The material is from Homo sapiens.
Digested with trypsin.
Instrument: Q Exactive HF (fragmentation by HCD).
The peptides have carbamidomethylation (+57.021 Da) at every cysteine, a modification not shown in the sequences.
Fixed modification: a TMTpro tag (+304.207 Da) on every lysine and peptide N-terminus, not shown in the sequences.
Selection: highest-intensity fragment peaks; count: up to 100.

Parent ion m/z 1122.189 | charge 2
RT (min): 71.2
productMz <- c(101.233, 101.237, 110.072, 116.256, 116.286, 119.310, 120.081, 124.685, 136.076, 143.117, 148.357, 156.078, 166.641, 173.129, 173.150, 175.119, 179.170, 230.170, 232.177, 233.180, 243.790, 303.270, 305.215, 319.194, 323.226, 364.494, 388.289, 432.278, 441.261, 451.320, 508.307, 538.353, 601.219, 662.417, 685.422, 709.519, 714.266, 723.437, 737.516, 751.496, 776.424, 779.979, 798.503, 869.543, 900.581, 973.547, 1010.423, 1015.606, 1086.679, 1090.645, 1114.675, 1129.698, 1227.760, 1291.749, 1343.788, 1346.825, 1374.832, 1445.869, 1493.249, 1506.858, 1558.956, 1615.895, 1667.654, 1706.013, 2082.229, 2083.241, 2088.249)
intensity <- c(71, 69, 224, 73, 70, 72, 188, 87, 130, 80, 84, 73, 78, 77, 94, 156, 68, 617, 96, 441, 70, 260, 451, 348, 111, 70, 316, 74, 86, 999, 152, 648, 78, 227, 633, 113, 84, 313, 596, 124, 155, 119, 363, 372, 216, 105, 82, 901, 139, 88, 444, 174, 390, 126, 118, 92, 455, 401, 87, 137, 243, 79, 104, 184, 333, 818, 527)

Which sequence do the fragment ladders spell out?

The uncharged mass of the precursor at m/z 1122.189 (2+) is 2242.363 Da.

y series, read from the C-terminus, beginning at water plus a proton (19.018):
y1 451.320: +432.302 = K(+304.21)
y2 538.353: +87.033 = S
y3 685.422: +147.069 = F
y4 798.503: +113.081 = L/I
y5 869.543: +71.040 = A
y7 1129.698: +260.155 = a gap, perhaps F + L/I
y9 1343.788: +214.090 = a gap, perhaps D + V
y10 1506.858: +163.070 = Y
MH+ minus the last y ion: 736.51 = K(+304.21) with the terminal +304.21

Reading from the N-terminal end, the b series starts at a proton (1.007):
b1 737.516: +736.509 = K(+304.21) with the terminal +304.21
b2 900.581: +163.065 = Y
b3 1015.606: +115.025 = D
b4 1114.675: +99.069 = V
b5 1227.760: +113.085 = L/I
b6 1374.832: +147.072 = F
b7 1445.869: +71.037 = A
b8 1558.956: +113.087 = L/I
b9 1706.013: +147.057 = F
Going from the last b ion to the whole peptide (MH+ minus water): 519.35 = a gap, perhaps K(+304.21) + S

The assignment is KYDVLFALFSK, and calculation gives its mass as 2242.355 Da. The mass differences alone cannot distinguish L from I.

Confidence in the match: 99%
Assigned peaks:
451.32 → y1
538.35 → y2
685.42 → y3
798.50 → y4
869.54 → y5
1129.70 → y7
1343.79 → y9
1506.86 → y10
737.52 → b1
900.58 → b2
1015.61 → b3
1114.68 → b4
1227.76 → b5
1374.83 → b6
1445.87 → b7
723.44 → b7++
1558.96 → b8
779.98 → b8++
1706.01 → b9
709.52 → a1
1086.68 → a4
120.08 → imm F
136.08 → imm Y
305.22 → cleaved tag